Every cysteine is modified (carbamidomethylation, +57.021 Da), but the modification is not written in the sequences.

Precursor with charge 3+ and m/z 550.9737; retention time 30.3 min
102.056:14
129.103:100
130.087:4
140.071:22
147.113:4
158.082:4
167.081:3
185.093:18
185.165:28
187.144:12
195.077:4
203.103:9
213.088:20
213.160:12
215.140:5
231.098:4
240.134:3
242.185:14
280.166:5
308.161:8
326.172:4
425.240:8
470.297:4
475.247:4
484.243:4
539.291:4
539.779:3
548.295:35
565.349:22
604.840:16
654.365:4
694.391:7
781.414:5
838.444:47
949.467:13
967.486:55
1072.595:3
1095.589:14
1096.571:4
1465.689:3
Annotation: 147.113 y1 +K, 565.349 y4 +YRV, 694.391 y5 +E, 781.414 y6 +S, 838.444 y7 +G, 967.486 y8 +E, 484.243 y8^2, 1095.589 y9 +K, 548.295 y9^2, 604.840 y10^2 +L, 654.365 y11^2 +V, 231.098 b2 +ET, 129.103 y1-H2O, 130.087 y1-NH3, 949.467 y8-H2O, 475.247 y8-H2O^2, 539.291 y9-H2O^2, 539.779 y9-NH3^2, 213.088 b2-H2O, 326.172 b3-H2O, 425.240 b4-H2O, 102.056 a1, 203.103 a2, 185.165 IV-CO internal, 187.144 TI-CO internal, 213.160 IV internal, 215.140 TI internal, 242.185 LK internal, 470.297 VLKE internal
Putative peptide: ETIVLKEGSEYRVK
ID confidence: 0.99
PTMs: none
Chemical formula: C73H123N19O24
Intensity explained: 86%
Backbone bonds with an ion: 10 of 13
Source protein: Rho GDP-dissociation inhibitor 2 (ARHGDIB, P52566)
Observed mass: 1649.899 Da
Order taken from the database: E1-T2, Y11-V13

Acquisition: In terms of species, the sample is from Homo sapiens. Sample details: material: peripheral blood mononuclear cells; treatment: untreated control; extract: cytoplasmic proteins; method: LC-MS/MS, Q Exactive. The digesting enzyme was trypsin. The fragmentation method was HCD.